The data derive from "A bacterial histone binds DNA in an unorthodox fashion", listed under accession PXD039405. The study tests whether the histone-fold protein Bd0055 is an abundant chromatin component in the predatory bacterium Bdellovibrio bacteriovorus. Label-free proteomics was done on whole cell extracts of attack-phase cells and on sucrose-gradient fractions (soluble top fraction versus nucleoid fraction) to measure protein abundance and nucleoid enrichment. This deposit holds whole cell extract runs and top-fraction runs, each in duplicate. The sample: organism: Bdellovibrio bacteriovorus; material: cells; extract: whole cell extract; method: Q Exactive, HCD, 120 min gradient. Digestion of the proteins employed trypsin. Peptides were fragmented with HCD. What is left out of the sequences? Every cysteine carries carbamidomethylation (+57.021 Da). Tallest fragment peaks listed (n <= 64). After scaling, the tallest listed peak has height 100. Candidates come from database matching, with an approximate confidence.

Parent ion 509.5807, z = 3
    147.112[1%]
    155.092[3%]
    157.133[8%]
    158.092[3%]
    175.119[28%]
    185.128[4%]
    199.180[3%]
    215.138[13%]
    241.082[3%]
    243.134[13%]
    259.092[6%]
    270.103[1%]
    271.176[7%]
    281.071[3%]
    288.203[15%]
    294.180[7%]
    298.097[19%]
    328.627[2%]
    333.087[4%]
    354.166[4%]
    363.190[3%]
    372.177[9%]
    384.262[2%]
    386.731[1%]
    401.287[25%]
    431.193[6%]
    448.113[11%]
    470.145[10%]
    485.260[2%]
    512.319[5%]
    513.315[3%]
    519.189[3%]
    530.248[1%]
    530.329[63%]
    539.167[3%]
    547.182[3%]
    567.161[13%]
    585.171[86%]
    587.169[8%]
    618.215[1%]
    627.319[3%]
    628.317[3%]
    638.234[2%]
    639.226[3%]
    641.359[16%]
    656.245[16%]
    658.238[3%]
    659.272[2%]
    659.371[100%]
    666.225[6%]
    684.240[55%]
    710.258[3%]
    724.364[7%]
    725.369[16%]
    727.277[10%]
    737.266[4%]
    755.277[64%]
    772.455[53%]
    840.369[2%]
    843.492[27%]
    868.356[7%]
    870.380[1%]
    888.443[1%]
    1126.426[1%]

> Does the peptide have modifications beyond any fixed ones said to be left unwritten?
The answer is no.

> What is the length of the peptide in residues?
13 residues in total.

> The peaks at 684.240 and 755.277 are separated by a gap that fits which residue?
The gap equals 71.037 and corresponds to alanine (A), which has a residue mass of 71.037.

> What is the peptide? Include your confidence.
{"HCGDDVALEELIR": "confident, 99%"}

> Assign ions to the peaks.
* 659.371 = y5
* 585.171 = b5
* 755.277 = b7
* 530.329 = y4
* 684.240 = b6
* 772.455 = y6
* 175.119 = y1
* 843.492 = y7
* 401.287 = y3
* 298.097 = b2
* 656.245 = a6
* 641.359 = y5-18
* 288.203 = y2
* 215.138 = internal-LE-28
* 567.161 = b5-18
* 243.134 = internal-LE
* 448.113 = internal-CGDD
* 727.277 = a7
* 470.145 = b4
* 372.177 = internal-LEE
* 157.133 = internal-AL-28
* 271.176 = y2-17
* 868.356 = b8
* 259.092 = internal-EE
* 666.225 = b6-18
* 512.319 = y4-18
* 185.128 = internal-AL
* 737.266 = b7-18
* 333.087 = internal-CGD
* 354.166 = internal-LEE-18
* 158.092 = y1-17
* 241.082 = internal-EE-18
* 840.369 = a8
* 485.260 = internal-LEEL
* 384.262 = y3-17
* 270.103 = a2
* 386.731 = y6^2